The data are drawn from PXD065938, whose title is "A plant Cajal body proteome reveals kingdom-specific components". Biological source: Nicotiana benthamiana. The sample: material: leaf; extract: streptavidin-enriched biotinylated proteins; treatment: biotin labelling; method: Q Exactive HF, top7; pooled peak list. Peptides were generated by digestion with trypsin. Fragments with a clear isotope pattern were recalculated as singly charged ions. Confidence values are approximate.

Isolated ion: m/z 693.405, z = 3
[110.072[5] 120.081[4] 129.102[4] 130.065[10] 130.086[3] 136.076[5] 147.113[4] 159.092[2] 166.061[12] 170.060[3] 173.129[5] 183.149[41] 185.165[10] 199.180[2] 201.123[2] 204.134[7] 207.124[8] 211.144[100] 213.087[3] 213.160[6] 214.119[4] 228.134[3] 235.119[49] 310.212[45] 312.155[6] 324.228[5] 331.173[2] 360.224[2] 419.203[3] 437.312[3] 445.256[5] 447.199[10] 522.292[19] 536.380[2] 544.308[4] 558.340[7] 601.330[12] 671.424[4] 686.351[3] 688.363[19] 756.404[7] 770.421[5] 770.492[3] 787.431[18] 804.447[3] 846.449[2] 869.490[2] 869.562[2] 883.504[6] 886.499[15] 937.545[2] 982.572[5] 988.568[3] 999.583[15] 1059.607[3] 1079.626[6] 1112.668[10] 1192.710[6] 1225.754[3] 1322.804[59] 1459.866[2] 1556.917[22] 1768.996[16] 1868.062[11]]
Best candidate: PLVPDPHPLIIVVSGPSGVGK
Match confidence: 99%
Modified residues: none
Chemical formula: C97H160N24O26
Calculated monoisotopic mass: 2077.1936 Da
Cleavages seen: 16 of 20
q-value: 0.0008
Precursor neutral mass: 2077.193 Da
Termini: one end was not made by the enzyme
Marked peaks: 110.07 H immonium | 129.10 y1-H2O | 130.09 y1-NH3 | 147.11 y1 | 183.15 a2 | 185.17 int. LV-CO | 204.13 y2 | 207.12 int. PH-CO | 211.14 b2 | 213.09 int. PD | 213.16 int. LV | 214.12 int. GVG | 235.12 int. PH | 310.21 b3 | 312.16 int. VPD | 324.23 int. PLI | 360.22 y4 | 437.31 int. PLII | 445.26 int. PHPL | 447.20 int. PDPH | 522.29 b5 | 536.38 int. PLIIV | 544.31 y6 | 558.34 int. PHPLI | 601.33 y7 | 671.42 int. PHPLII | 688.36 y8 | 756.40 b7 | 787.43 y9 | 886.50 y10 | 999.58 y11 | 1079.63 b10 | 1112.67 y12 | 1192.71 b11 | 1225.75 y13 | 1322.80 y14 | 1459.87 y15 | 1556.92 y16 | 1769.00 y18 | 1868.06 y19